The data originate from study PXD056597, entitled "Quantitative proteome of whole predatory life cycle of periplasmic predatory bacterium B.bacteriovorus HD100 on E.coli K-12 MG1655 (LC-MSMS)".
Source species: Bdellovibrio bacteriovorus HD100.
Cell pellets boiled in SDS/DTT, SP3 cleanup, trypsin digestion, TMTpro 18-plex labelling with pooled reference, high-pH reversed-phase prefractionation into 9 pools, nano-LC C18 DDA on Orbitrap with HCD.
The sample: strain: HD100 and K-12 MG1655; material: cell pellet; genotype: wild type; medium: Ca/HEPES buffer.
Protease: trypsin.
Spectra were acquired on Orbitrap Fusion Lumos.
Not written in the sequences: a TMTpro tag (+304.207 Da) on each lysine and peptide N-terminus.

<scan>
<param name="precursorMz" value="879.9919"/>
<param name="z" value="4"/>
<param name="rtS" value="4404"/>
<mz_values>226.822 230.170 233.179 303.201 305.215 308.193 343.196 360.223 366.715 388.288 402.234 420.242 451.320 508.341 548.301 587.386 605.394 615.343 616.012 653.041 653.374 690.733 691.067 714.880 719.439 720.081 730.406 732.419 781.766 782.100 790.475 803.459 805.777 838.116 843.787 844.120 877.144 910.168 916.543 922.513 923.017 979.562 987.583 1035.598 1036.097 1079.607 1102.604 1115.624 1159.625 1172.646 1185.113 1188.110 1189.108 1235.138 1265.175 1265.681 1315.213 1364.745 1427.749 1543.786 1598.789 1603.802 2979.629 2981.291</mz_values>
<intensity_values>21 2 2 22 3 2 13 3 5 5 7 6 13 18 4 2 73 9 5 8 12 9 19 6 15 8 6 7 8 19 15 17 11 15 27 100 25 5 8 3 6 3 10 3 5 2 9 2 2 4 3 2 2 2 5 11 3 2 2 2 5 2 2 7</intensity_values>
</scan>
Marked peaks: y(1) +K = 451.320, y(2) +G = 508.341, y(3) +P = 605.394, y(3)++ = 303.201, y(4) +N = 719.439, y(4)++ = 360.223, y(5) +A = 790.475, y(19)++ = 1265.681, b(1) +D = 420.242, b(2) +Q = 548.301, b(4) +LA = 732.419, b(5) +A = 803.459, b(6) +I = 916.543, b(7) +A = 987.583, b(8) +D = 1102.604, b(9) +G = 1159.625, b(12)++ +HKD = 922.513, b(12)+++ = 615.343, b(13)+++ +I = 653.041, b(14)++ +L = 1035.598, b(14)+++ = 690.733, b(17)+++ +SAD = 781.766, b(19)++ +AD = 1265.175, b(19)+++ = 843.787, y(3)-H2O = 587.386, cleaved tag = 305.215, b(13)+++ isotope = 653.374, b(14)+++ isotope = 691.067, b(17)+++ isotope = 782.100, b(12)++ isotope = 923.017, b(14)++ isotope = 1036.097
Match: DQLAAIADGHKDILSADADVVANPGK
Match confidence: very strong, 99%
Modifications: only the fixed ones; Molecular formula: C135[13C]21H257N35[15N]6O49; Calculated monoisotopic mass: 3515.9405 Da; Intensity explained: 57%; Cleavages seen: 18 of 25; Observed mass: 3515.938 Da